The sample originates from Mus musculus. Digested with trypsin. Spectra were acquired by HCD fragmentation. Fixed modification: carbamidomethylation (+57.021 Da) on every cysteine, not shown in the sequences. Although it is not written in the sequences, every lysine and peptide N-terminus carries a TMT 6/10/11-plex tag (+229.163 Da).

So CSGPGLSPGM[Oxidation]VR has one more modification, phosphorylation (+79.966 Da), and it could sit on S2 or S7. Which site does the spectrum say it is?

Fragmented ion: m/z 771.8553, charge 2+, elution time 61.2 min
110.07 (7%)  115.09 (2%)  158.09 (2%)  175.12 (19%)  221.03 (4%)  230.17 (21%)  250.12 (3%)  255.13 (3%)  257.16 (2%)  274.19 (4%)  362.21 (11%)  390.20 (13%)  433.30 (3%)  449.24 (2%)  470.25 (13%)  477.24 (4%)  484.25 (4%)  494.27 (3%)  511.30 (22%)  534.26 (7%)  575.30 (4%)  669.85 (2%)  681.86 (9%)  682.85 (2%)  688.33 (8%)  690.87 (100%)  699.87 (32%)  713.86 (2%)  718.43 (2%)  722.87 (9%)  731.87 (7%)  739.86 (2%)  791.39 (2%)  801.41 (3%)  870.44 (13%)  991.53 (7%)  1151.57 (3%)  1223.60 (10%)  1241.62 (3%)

Judged by b(2) at 477.24, b(3) at 534.26 and b(5) at 688.33, the fit is to S7 and not to S2. The modification sits at S7, so the peptide is CSGPGLS[Phospho]PGM[Oxidation]VR.

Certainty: 0.99
Annotation: {"175.12": "y(1)", "274.19": "y(2)", "575.30": "y(5)", "390.20": "b(1)", "477.24": "b(2)", "534.26": "b(3)", "688.33": "b(5)", "801.41": "b(6)", "158.09": "y(1)-17", "257.16": "y(2)-17", "511.30": "y(5)-64", "791.39": "y(7)-64", "870.44": "b(7)-98", "362.21": "a(1)", "449.24": "a(2)", "722.87": "p-98^2", "230.17": "tag ion"}